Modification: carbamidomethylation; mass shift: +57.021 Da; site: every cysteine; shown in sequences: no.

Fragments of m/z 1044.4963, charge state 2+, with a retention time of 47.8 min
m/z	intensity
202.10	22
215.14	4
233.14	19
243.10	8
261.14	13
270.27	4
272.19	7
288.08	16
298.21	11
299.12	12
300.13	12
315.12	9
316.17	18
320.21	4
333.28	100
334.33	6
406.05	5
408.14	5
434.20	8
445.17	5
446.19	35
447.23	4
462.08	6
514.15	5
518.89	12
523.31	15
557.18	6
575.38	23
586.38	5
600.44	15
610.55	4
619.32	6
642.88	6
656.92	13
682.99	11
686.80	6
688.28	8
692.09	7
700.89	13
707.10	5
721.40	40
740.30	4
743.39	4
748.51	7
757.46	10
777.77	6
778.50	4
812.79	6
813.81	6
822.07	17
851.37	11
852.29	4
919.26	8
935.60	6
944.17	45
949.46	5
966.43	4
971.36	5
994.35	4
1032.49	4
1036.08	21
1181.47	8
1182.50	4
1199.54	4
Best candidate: SNPYFDNRQDYLELWK (prob. 99%)
Calculated monoisotopic mass: 2086.9749 Da | Explained intensity: 51% | Bonds covered: 11 of 15 | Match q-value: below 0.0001 | Protein's organism: Bacillus subtilis
Peak annotations:
- 333.28: y2
- 944.17: y14^2
- 446.19: y3
- 575.38: y4
- 202.10: b2
- 316.17: y2-NH3
- 822.07: b13^2
- 700.89: b11^2
- 299.12: b3
- 682.99: y10^2
- 851.37: y6
- 757.46: b12^2
- 315.12: y2-H2O
- 688.28: y5
- 434.20: a4
- 462.08: b4
- 949.46: y7-NH3
- 445.17: b4-NH3
- 447.23: y3 isotope
- 740.30: y11^2
- 994.35: b8
- 852.29: y6 isotope

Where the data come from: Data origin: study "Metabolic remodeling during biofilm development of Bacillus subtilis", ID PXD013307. Taxonomy: Bacillus subtilis subsp. subtilis NCIB 3610 = ATCC 6051 = DSM 10. Conditions of this sample: strain: NCIB 3610; material: pellicle biofilm cells; time: 28 h. Peptides were produced with trypsin as the protease. Fragmentation was done with HCD. Fragment tolerance: 0.5 m/z.